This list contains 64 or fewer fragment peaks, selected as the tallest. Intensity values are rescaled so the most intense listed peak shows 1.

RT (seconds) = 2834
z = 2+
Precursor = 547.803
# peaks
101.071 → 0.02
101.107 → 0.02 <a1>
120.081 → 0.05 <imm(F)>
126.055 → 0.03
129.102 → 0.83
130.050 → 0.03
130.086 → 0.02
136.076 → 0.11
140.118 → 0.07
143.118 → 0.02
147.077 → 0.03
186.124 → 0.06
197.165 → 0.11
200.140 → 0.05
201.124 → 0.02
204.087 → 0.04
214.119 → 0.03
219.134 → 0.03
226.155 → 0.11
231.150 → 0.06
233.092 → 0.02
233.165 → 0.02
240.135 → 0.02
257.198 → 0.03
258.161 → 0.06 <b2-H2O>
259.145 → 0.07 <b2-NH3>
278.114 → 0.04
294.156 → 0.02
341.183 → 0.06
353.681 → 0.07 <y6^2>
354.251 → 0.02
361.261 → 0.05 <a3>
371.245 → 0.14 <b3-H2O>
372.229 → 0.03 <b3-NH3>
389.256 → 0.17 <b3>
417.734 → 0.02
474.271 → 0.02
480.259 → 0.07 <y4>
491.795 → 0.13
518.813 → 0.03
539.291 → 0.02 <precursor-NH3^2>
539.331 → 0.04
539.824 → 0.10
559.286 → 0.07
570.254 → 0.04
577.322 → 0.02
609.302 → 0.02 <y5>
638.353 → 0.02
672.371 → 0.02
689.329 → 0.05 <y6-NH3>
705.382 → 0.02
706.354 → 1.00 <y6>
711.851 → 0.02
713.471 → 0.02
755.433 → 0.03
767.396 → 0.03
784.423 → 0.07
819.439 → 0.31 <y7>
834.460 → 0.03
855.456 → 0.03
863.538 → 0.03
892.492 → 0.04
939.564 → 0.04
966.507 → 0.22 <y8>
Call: KFIPESARF (confidence 0.99)
Molecular formula: C52H79N13O13
Matched intensity: 46%
Backbone bonds with an ion: 5 of 8
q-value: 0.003
Order not shown by the fragments: S6-F9

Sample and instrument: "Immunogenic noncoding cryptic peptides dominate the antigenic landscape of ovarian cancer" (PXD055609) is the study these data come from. The analysed material came from Homo sapiens. Tumor tissue or ascites cells lysed in detergent buffer, precleared on Protein A-Sepharose, HLA class I-peptide complexes immunoaffinity-enriched, peptides eluted with 1% TFA and C18 stage-tip purified; LC-MS/MS on Orbitrap Eclipse, searched against RNA-seq-derived noncoding database. Recorded for this sample: clinical group: metastatic ovarian cancer; extract: HLA class I immunopeptidome. Take into account that no protease digestion was applied to these peptides. Fragment spectra were generated by HCD and measured on Orbitrap Eclipse.